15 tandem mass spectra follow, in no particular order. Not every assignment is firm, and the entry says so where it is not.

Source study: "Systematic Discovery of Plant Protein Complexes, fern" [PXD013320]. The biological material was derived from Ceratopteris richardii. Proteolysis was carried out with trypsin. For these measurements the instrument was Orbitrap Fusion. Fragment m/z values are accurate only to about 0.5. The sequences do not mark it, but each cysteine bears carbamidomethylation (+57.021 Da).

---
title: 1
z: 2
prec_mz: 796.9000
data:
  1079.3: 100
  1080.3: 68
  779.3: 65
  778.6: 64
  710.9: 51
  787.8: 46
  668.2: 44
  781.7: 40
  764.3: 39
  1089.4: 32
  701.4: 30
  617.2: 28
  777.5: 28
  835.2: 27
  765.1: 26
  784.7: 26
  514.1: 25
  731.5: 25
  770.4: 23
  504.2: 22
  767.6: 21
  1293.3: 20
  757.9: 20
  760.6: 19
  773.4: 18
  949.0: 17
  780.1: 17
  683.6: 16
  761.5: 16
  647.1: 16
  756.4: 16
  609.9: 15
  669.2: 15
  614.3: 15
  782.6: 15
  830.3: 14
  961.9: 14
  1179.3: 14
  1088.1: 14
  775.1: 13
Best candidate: TAQNVEDAFINTAAK
Certainty: very high, 99%
Modifications: none
Monoisotopic mass: 1591.7842 Da
Error: +0.8 ppm
Bond coverage: 6 of 14
From protein: Uncharacterized protein (KP509_02G018500, A0A8T2VBE0)
Residues: 152-166
Taxon: Ceratopteris richardii
Precursor neutral mass: 1591.785 Da
Peak annotations:
504.2 y5
617.2 y6
764.3 y7
835.2 y8
1079.3 y10
710.9 y13(2+)
514.1 b5
1089.4 b10
787.8 precursor-H2O(2+)
1080.3 y10 M+1

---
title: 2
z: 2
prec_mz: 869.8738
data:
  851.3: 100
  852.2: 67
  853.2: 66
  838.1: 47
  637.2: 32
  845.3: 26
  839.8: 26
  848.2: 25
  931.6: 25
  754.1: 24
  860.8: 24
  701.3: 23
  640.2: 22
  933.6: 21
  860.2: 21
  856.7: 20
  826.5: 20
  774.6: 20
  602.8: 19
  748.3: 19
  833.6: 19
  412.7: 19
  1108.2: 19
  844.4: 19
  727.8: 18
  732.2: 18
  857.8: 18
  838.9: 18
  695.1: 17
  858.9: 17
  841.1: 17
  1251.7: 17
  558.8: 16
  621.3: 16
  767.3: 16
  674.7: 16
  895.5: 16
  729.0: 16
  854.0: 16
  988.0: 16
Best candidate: EVSDAENEGGDPFSSAK
Certainty: low, 60%
Precursor neutral mass: 1737.733 Da
Peak annotations:
860.8 precursor-H2O(2+)

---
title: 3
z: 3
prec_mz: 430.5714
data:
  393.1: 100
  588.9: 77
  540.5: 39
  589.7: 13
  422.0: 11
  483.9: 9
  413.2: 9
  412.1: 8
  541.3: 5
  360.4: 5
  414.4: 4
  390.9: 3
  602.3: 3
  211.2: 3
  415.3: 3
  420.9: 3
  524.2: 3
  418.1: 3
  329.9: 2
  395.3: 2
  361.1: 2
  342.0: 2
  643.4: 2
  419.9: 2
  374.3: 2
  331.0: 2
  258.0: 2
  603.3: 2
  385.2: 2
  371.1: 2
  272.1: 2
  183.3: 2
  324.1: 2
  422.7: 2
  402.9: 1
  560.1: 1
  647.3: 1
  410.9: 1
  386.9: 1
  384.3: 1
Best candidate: LPLWHEEIPR
Certainty: very high, 99%
Modifications: none
Monoisotopic mass: 1288.6928 Da
Error: -0.3 ppm
Bond coverage: 4 of 9
From protein: Proteasome subunit beta (KP509_24G046300, A0A8T2RW87)
Residues: 210-219
Taxon: Ceratopteris richardii
Precursor neutral mass: 1288.692 Da
Peak annotations:
390.9 y6(2+)
483.9 y7(2+)
540.5 y8(2+)
588.9 y9(2+)
393.1 y9(3+)
211.2 b2

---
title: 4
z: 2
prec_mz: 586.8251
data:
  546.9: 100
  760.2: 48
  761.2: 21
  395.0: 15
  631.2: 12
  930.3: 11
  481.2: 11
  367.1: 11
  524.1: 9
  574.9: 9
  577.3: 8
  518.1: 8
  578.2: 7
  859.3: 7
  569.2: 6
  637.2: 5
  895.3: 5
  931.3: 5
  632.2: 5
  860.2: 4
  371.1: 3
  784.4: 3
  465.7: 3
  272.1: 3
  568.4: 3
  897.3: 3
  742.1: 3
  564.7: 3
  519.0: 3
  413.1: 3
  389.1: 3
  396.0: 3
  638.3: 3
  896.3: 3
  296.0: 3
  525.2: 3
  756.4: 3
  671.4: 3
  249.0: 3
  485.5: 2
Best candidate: ELAVEIEELK
Certainty: very high, 99%
Modifications: none
Monoisotopic mass: 1171.6336 Da
Error: +1.7 ppm
Bond coverage: 6 of 9
From protein: Cyanobacterial aminoacyl-tRNA synthetase CAAD domain-containing protein (KP509_08G028200, A0A8T2U4G1)
Residues: 154-163
Taxon: Ceratopteris richardii
Precursor neutral mass: 1171.636 Da
Peak annotations:
389.1 y3
518.1 y4
631.2 y5
760.2 y6
859.3 y7
930.3 y8
465.7 y8(2+)
413.1 b4
784.4 b7
371.1 y3-H2O
296.0 b3-H2O
395.0 b4-H2O
524.1 b5-H2O
637.2 b6-H2O
895.3 b8-H2O
396.0 b4-H2O M+1
519.0 y4 M+1
525.2 b5-H2O M+1
632.2 y5 M+1
638.3 b6-H2O M+1
761.2 y6 M+1
860.2 y7 M+1
896.3 b8-H2O M+1
931.3 y8 M+1

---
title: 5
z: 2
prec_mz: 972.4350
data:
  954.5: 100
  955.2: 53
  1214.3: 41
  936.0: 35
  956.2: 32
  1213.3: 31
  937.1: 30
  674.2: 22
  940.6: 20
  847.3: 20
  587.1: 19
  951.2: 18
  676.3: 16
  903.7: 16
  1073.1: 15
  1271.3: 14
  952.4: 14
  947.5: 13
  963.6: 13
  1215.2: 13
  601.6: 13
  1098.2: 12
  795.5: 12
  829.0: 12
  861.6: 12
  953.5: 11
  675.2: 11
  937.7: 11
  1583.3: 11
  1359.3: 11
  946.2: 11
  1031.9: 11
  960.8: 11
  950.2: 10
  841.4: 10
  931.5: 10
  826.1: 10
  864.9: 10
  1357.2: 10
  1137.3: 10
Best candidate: ASQSDEIDFNYSPQTNK
Certainty: high, 90%
Modifications: none
Monoisotopic mass: 1942.8545 Da
Error: +0.5 ppm
Bond coverage: 5 of 16
Precursor neutral mass: 1942.855 Da
Peak annotations:
587.1 y5
674.2 y6
951.2 y8
1098.2 y9
1213.3 y10
963.6 precursor-H2O(2+)
675.2 y6 M+1
952.4 y8 M+1

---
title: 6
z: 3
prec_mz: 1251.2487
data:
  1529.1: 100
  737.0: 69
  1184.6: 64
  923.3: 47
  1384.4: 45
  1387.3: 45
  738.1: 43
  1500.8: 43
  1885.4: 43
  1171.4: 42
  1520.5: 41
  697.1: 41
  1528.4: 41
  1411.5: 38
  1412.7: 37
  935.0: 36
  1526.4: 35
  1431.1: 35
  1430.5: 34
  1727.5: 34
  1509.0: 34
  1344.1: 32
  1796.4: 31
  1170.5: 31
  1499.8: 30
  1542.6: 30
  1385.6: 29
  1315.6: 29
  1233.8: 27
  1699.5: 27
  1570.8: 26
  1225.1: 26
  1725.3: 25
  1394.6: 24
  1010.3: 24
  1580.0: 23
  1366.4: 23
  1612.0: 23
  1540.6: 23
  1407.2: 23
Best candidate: QVAPEATPVSSGSSIEASDAAANNIEGSTSSVASDTESK
Certainty: high, 90%
Modifications: none
Monoisotopic mass: 3750.7192 Da
Error: +1.4 ppm
Bond coverage: 11 of 38
From protein: Uncharacterized protein (KP509_16G006300, A0A8T2SYF5)
Residues: 90-128
Taxon: Ceratopteris richardii
Precursor neutral mass: 3750.724 Da
Peak annotations:
737.0 y7
923.3 y9
1010.3 y10
1384.4 y14
1725.3 y17
1796.4 y18
1171.4 y24(2+)
1430.5 y30(2+)
1528.4 y32(2+)
1727.5 y36(2+)
697.1 b7
1411.5 b15
1540.6 b16
1184.6 b25(2+)
1366.4 y14-H2O
1394.6 b15-NH3
738.1 y7 M+1
1385.6 y14 M+1

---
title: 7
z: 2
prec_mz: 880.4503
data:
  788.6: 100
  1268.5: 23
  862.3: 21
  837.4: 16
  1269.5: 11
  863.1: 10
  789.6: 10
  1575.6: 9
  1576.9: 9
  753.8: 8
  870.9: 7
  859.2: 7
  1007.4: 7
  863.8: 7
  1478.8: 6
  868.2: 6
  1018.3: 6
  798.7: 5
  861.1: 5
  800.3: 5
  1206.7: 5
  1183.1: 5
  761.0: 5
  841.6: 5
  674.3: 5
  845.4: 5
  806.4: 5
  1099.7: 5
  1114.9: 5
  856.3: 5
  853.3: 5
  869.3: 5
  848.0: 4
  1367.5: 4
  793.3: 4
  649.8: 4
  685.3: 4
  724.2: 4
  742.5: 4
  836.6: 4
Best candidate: SPPPLPGFYISEEQAK
Certainty: high, 90%
Modifications: none
Monoisotopic mass: 1758.8829 Da
Error: +1.8 ppm
Bond coverage: 5 of 15
From protein: Reticulon-like protein (KP509_02G059800, A0A8T2VEH4)
Residues: 123-138
Taxon: Ceratopteris richardii
Precursor neutral mass: 1758.886 Da
Peak annotations:
1268.5 y11
1478.8 y13
1575.6 y14
788.6 y14(2+)
837.4 y15(2+)
793.3 b8
674.3 y6-NH3
1269.5 y11 M+1

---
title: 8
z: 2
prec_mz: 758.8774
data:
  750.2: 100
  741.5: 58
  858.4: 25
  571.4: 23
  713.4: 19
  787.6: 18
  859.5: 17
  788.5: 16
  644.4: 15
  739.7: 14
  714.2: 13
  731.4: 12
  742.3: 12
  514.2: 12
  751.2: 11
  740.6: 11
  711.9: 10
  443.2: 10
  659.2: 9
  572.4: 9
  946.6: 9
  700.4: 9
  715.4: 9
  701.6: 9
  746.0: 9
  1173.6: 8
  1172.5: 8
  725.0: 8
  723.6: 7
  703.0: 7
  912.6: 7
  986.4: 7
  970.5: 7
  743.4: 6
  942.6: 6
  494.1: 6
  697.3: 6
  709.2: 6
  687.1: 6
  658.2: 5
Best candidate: QDTDAQASEPTILK
Certainty: high, 90%
Modifications: none
Monoisotopic mass: 1515.7417 Da
Error: -0.9 ppm
Bond coverage: 6 of 13
From protein: Uncharacterized protein (KP509_07G019100, A0A8T2UCG8)
Residues: 4357-4370
Taxon: Ceratopteris richardii
Precursor neutral mass: 1515.740 Da
Peak annotations:
571.4 y5
700.4 y6
787.6 y7
858.4 y8
986.4 y9
494.1 y9(2+)
1172.5 y11
659.2 b6
946.6 b9
443.2 b4-NH3
514.2 b5-NH3
750.2 precursor-H2O(2+)
572.4 y5 M+1
859.5 y8 M+1

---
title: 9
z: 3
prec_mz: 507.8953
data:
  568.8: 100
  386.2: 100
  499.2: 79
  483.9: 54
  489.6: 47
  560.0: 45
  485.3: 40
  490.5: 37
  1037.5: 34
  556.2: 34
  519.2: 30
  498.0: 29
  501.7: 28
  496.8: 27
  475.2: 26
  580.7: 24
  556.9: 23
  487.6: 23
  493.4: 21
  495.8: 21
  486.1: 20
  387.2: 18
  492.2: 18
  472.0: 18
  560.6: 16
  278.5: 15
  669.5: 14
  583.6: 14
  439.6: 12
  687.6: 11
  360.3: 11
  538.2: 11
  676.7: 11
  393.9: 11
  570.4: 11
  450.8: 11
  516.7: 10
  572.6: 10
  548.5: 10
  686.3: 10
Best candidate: EHYDSGNYAVPNR
Certainty: high, 90%
Modifications: none
Monoisotopic mass: 1520.6644 Da
Error: -0.2 ppm
Bond coverage: 5 of 12
From protein: Phenylalanine ammonia-lyase (KP509_14G035200, A0A8T2T734)
Residues: 653-665
Taxon: Ceratopteris richardii
Precursor neutral mass: 1520.664 Da
Peak annotations:
386.2 y3
485.3 y4
556.2 y5
360.3 y6(2+)
489.6 y9(2+)
483.9 b8(2+)
1037.5 b9
519.2 b9(2+)
568.8 b10(2+)
560.0 b10-H2O(2+)
387.2 y3 M+1

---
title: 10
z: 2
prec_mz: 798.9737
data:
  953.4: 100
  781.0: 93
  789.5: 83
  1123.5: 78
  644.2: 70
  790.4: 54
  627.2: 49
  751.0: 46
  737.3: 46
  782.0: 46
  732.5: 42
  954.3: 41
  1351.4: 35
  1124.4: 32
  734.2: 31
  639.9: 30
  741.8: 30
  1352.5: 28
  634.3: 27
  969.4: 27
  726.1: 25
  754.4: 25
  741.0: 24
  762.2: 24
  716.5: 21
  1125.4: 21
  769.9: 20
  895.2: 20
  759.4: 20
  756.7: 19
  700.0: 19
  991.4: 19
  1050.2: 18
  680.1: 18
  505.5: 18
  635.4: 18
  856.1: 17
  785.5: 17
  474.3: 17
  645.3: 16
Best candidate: VM[Oxidation]NLGLPVILIDGVK
Certainty: high, 90%
Modifications: oxidation on M2
Monoisotopic mass: 1595.9321 Da
Error: +0.5 ppm
Bond coverage: 2 of 14
From protein: 4-coumarate--CoA ligase (KP509_11G077700, A0A8T2TWX3)
Residues: 142-156
Taxon: Ceratopteris richardii
Precursor neutral mass: 1595.933 Da
Peak annotations:
953.4 y9
1123.5 y11
474.3 b4
627.2 b6-NH3 or y6-NH3
644.2 y6 or b6
789.5 precursor-H2O(2+)
954.3 y9 M+1
1124.4 y11 M+1

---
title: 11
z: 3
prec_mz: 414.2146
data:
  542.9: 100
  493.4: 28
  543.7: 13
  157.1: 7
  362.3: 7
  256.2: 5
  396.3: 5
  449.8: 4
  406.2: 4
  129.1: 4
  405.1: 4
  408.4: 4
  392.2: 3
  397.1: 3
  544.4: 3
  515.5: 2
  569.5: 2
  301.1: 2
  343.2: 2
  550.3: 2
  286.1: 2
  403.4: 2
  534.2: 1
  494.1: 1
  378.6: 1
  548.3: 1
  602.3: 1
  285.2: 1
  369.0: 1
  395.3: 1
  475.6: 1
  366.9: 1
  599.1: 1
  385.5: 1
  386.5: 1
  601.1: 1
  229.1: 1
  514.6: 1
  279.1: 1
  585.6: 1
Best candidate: GVVSDIVHDSGR
Certainty: very high, 99%
Modifications: none
Monoisotopic mass: 1239.6208 Da
Error: +1.0 ppm
Bond coverage: 4 of 11
Precursor neutral mass: 1239.622 Da
Peak annotations:
392.2 y7(2+)
449.8 y8(2+)
493.4 y9(2+)
542.9 y10(2+)
256.2 b3
301.1 y3-H2O
129.1 a2
408.4 precursor-H2O(3+)

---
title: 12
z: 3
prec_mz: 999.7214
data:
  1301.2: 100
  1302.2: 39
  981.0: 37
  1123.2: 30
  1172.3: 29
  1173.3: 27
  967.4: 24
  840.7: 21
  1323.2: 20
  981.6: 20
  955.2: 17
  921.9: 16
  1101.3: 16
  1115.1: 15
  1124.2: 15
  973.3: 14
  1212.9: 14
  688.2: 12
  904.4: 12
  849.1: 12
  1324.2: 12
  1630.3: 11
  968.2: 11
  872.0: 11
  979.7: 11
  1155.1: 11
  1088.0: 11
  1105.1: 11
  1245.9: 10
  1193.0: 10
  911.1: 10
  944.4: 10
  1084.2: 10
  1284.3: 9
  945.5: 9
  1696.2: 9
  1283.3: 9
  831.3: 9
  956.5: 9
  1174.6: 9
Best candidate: SAAEGAGQDDAGAAEPM[Oxidation]EAENPNSEDAM[Oxidation]ET
Certainty: low, 60%
Precursor neutral mass: 2996.142 Da
Peak annotations:
1123.2 y10
973.3 b11
1101.3 b13
1172.3 b14
955.2 b11-H2O
1084.2 b13-NH3
1283.3 b15-H2O
1301.2 b27(2+) or b15
1124.2 y10 M+1
1173.3 b14 M+1

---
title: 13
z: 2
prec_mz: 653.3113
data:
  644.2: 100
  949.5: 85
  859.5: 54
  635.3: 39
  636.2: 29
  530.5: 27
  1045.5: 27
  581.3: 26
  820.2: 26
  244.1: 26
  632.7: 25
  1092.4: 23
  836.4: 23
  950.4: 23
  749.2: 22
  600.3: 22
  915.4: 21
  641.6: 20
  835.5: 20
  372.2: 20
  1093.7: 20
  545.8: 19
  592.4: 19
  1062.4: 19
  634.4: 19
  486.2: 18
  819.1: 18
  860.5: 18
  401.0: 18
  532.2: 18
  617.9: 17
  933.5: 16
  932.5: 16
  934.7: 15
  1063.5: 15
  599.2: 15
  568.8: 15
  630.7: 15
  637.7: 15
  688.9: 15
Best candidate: GWIEADEIMNK
Certainty: very high, 99%
Modifications: none
Monoisotopic mass: 1304.6071 Da
Error: +0.7 ppm
Bond coverage: 6 of 10
From protein: Uncharacterized protein (KP509_34G055000, A0A8T2QK62)
Residues: 999-1009
Taxon: Ceratopteris richardii
Precursor neutral mass: 1304.608 Da
Peak annotations:
634.4 y5
749.2 y6
820.2 y7
949.5 y8
1062.4 y9
244.1 b2
486.2 b4
1045.5 b9
932.5 y8-NH3
644.2 precursor-H2O(2+)
950.4 y8 M+1
1063.5 y9 M+1

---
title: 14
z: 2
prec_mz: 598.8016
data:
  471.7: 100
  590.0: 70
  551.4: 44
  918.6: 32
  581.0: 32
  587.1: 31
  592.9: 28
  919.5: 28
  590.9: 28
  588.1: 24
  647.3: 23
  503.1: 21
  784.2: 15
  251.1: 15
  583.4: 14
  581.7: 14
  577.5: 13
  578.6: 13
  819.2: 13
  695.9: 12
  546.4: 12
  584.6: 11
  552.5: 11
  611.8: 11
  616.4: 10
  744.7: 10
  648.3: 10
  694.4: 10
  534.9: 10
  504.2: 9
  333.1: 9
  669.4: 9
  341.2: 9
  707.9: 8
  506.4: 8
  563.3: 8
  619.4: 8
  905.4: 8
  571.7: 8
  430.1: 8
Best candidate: DYSSQIGLWK
Certainty: very high, 99%
Modifications: none
Monoisotopic mass: 1195.5873 Da
Error: +1.1 ppm
Bond coverage: 5 of 9
Precursor neutral mass: 1195.589 Da
Peak annotations:
333.1 y2
503.1 y4
616.4 y5
744.7 y6
918.6 y8
581.0 b5
694.4 b6
563.3 b5-H2O
251.1 a2
590.0 precursor-H2O(2+)
504.2 y4 M+1

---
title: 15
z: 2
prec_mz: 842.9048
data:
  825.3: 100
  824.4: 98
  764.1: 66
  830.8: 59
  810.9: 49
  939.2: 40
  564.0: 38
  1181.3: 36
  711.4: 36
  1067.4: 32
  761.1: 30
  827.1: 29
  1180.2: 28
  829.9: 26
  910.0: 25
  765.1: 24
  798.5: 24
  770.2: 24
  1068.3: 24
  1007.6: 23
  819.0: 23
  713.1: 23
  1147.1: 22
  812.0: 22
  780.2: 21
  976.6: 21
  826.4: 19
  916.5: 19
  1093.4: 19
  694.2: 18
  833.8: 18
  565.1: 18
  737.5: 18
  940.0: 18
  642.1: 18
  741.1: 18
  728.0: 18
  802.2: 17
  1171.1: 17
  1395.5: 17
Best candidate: AM[Oxidation]ASQIQDLFELM[Oxidation]R
Certainty: very high, 99%
Modifications: oxidation on M2 and oxidation on M13
Monoisotopic mass: 1683.7960 Da
Error: -0.6 ppm
Bond coverage: 7 of 13
Precursor neutral mass: 1683.795 Da
Peak annotations:
564.0 y4
711.4 y5
824.4 y6
939.2 y7
1067.4 y8
1180.2 y9
1395.5 y11
694.2 y5-NH3
1093.4 a10
833.8 precursor-H2O(2+)
565.1 y4 M+1
940.0 y7 M+1
1068.3 y8 M+1